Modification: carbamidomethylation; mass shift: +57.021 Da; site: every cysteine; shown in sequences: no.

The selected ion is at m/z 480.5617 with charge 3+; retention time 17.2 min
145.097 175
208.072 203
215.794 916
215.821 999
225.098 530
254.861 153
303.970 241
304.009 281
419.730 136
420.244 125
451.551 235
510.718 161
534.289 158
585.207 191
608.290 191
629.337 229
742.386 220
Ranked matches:
1. SHCAEIAHNVSSK: fairly confident
Mods: only the fixed ones; Formula: C58H94N20O21S; Theoretical neutral mass: 1438.6623 Da; Bonds covered: 6 of 12; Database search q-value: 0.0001; Species: Danio rerio; Measured neutral mass: 1438.663 Da
Peak annotations: 225.098 -> b2+; 420.244 -> y4+; 451.551 -> y12+++; 510.718 -> b9++; 534.289 -> y5+; 585.207 -> b5+; 608.290 -> y11++; 742.386 -> y7+

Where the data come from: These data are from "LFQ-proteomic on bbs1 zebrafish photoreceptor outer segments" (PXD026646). Species of origin: Danio rerio. The sample: material: photoreceptor outer segments (retina); genotype: bbs1 knockout; time: adult, 5 months; extract: sucrose gradient enriched outer segments. Peptides were generated by digestion with trypsin. Run on Q Exactive HF, fragmented with HCD.